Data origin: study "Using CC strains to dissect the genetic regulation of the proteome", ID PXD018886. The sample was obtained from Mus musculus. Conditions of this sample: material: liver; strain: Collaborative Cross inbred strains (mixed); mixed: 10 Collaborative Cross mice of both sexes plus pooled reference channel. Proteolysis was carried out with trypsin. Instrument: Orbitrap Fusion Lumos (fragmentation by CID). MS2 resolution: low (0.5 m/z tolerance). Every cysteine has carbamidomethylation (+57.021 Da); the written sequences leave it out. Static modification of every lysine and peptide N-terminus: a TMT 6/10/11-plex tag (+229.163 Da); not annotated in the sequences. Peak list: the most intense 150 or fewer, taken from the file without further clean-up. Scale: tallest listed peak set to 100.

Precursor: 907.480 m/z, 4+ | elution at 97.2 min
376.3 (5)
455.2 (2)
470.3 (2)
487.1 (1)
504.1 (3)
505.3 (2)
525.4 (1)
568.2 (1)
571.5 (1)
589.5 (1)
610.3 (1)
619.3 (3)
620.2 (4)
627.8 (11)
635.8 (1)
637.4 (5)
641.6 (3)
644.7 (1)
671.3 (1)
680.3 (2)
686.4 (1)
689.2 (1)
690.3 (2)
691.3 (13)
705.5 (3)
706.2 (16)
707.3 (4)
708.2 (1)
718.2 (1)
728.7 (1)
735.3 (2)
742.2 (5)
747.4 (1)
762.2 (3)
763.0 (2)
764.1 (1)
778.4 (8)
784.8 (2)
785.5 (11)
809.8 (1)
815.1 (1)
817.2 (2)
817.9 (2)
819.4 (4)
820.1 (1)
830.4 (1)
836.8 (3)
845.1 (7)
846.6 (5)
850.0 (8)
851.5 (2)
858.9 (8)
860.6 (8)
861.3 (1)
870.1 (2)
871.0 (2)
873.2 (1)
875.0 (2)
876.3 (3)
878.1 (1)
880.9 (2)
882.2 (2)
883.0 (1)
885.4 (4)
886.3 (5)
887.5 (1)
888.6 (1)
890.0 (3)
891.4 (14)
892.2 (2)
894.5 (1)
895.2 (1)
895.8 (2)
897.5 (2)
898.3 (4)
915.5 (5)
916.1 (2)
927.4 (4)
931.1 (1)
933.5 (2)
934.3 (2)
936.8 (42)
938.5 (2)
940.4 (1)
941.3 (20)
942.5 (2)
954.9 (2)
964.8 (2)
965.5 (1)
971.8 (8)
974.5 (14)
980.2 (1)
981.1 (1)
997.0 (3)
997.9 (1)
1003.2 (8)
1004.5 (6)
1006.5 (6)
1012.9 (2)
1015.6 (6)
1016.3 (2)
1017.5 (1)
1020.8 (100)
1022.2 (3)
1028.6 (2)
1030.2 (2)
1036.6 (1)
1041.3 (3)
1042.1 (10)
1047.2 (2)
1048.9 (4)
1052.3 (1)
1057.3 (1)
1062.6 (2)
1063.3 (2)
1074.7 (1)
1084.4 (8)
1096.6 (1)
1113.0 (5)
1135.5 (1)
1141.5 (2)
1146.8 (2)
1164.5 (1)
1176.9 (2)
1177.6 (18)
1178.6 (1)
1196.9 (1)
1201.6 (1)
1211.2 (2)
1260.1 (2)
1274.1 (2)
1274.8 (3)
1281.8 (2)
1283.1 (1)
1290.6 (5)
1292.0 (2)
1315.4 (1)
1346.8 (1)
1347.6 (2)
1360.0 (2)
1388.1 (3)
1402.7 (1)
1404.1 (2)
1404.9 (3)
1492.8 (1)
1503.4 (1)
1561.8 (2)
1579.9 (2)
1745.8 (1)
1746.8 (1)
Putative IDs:
1. WIN[Deamidated]AGHEEDELKPFVEPELDISDQK [likely]
2. WINAGHEEDELKPFVEPELDISDQK selected as M+1 [long shot]
A deamidated peptide is hard to tell from a heavier isotope of the unmodified one.
From protein: MAP/microtubule affinity-regulating kinase 3 (Mark3, Q03141)
Location: 306-330
Observed mass: 3625.891 Da
Fragment assignments, taking the likeliest candidate: b7-H2O 1020.8, b20^3 936.8, b12^2 941.3, b16^2 1177.6, y4 or b10^2 706.2, b6-H2O 891.4, b21^3 974.5, b16^3 785.5, b23^3 1042.1, b18^2 1290.6, y9^2 637.4, b15^2 1113.0, y1 376.3, y5 819.4, y3 619.3, b20^2 1404.9, b6-H2O isotope 892.2